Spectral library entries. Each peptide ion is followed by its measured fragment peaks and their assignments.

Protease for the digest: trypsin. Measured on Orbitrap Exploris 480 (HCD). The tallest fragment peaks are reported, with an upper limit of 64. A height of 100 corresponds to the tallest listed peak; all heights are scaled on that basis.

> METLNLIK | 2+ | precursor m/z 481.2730
101.071 14
102.055 17 imm E
104.053 100 imm M
110.071 12
120.081 56
129.102 54 y1-H2O
130.086 31 y1-NH3
136.076 55
141.066 12
141.102 6
143.118 13
147.113 57 y1
157.133 8
159.076 22
159.112 9
171.112 9
175.119 16
183.113 13
185.164 14
187.071 11
187.144 10
188.074 19
199.180 7
200.139 17
201.123 55
213.160 9
215.139 9
222.095 6
228.134 12
233.095 41 a2
260.196 11 y2
261.090 23 b2
267.116 19
294.181 11
329.181 10 internal TLN
403.213 22
442.267 11 internal TLNL
473.276 8
487.323 9 y4
493.250 11
536.310 9
555.365 7
600.417 8
608.275 30
620.374 10
621.349 10
637.354 7
648.344 6
665.352 11
666.354 17
670.871 6
701.456 60 y6
705.415 16
708.370 16
774.494 7
805.421 10
812.488 11 y7-H2O
818.498 19
823.299 7
828.413 7
829.415 22
830.504 38 y7
917.564 13
970.372 13
Confidence in the match: 0.99